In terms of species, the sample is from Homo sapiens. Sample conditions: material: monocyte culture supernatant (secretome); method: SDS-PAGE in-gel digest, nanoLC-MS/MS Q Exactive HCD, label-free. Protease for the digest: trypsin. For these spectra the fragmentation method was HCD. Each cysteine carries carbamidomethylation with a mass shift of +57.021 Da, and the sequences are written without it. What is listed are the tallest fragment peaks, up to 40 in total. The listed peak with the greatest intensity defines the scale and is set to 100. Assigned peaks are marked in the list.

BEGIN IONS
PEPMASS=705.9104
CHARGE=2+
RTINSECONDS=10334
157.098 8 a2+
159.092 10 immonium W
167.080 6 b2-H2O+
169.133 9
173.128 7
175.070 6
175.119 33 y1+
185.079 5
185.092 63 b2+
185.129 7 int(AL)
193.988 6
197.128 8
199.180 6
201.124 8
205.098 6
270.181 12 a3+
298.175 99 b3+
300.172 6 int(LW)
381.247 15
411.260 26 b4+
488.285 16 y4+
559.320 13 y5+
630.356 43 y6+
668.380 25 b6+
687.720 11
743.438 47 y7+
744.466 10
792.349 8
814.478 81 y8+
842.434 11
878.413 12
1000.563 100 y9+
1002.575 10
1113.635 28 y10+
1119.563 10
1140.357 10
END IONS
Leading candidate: (ac)-AALLWALAAALER (very strong, 99%)
Modifications: acetylation on the N-terminus
Mass error: +2.2 ppm
Share of listed intensity explained: 80%
Cleavages seen: 9 of 12
Protein: Aldehyde dehydrogenase family 16 member A1 (ALDH16A1, Q8IZ83)
Precursor neutral mass: 1409.806 Da
Residues whose order the peaks leave open: A1-A2, A10-E12